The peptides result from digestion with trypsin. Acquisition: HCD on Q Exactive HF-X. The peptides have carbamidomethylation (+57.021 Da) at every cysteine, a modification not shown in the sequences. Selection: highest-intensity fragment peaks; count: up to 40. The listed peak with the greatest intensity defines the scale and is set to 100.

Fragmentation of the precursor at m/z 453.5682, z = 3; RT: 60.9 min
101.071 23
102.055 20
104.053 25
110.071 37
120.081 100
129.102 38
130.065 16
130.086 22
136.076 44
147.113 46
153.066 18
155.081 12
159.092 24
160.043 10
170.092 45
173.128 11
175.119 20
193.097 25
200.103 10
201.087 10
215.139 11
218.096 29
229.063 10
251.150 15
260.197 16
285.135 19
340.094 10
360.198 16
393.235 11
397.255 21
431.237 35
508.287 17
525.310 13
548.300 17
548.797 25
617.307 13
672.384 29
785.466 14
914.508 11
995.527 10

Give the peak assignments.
[(101.071, "imm. Q"), (102.055, "imm. E"), (104.053, "imm. M"), (110.071, "imm. H"), (120.081, "imm. F"), (129.102, "y1-H2O+"), (130.086, "y1-NH3+"), (147.113, "y1+"), (200.103, "QA internal"), (201.087, "AE internal"), (218.096, "a2+"), (229.063, "b2-NH3+"), (251.150, "HL internal"), (260.197, "y2+"), (393.235, "y6++"), (397.255, "y3+"), (508.287, "y4-NH3+"), (525.310, "y4+"), (548.300, "y9-H2O++"), (548.797, "y9-NH3++"), (672.384, "y5+"), (785.466, "y6+"), (914.508, "y7+")]

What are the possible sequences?
NMQAELFQHLK
Certainty: 99%

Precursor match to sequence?
We calculate m/z 453.5677, so the error is +1.1 ppm.

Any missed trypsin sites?
Missed sites: 0.

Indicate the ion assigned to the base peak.
For m/z 120.081, the assignment is imm. F: the immonium ion of phenylalanine.